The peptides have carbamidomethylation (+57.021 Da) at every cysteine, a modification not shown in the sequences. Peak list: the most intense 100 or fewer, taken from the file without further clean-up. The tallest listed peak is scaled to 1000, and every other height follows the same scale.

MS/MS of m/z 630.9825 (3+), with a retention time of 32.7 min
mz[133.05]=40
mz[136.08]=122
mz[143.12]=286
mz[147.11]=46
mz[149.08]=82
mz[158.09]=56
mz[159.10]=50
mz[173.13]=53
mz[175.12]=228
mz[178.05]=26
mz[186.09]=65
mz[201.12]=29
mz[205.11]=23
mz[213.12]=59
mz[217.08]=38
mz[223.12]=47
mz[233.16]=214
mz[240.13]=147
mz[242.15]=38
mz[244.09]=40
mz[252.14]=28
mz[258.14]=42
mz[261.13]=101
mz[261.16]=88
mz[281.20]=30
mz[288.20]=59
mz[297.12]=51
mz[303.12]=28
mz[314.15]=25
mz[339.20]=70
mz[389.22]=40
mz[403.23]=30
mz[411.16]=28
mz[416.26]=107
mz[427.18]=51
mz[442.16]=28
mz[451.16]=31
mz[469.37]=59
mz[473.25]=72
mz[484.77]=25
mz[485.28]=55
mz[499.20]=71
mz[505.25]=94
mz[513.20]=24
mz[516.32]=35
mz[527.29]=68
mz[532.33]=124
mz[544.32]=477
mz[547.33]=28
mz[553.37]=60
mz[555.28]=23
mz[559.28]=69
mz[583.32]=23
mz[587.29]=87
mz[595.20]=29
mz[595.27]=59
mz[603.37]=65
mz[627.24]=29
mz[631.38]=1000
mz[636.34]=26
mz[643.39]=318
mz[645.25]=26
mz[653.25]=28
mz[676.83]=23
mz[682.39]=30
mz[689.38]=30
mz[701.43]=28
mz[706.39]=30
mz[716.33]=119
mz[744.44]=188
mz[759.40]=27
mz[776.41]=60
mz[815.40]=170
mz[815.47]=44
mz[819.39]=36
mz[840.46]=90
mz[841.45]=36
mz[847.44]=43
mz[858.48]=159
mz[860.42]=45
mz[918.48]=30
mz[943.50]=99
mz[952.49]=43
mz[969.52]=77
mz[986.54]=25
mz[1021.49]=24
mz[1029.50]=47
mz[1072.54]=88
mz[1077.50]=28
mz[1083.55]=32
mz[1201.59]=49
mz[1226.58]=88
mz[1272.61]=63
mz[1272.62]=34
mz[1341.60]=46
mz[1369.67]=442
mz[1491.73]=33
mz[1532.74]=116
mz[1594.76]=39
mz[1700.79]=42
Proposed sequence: FLQGQDTDQNTVQQIR
Est. probability: 99%
Modifications: none | Theoretical neutral mass: 1889.9232 Da | Error: +1.3 ppm | Share of listed intensity explained: 29% | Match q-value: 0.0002 | Stretches of unproven order: F1-L2, G4-D8
Peak annotations:
y1-NH3+	158.09
y1+	175.12
a2+	233.16
b2+	261.16
y2+	288.20
internal QGQ	314.15
b3+	389.22
y3+	416.26
y8-H2O++	484.77
y4-NH3+	527.29
y4+	544.32
y5+	643.39
y6+	744.44
y7-H2O+	840.46
y7-NH3+	841.45
y7+	858.48
y8-NH3+	969.52
y8+	986.54
y9-H2O+	1083.55

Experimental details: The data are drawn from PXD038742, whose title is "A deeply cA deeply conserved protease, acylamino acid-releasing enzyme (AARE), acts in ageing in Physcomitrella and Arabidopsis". The sample: organism: Physcomitrella patens. The proteins underwent trypsin digestion. Acquisition instrument: Q Exactive.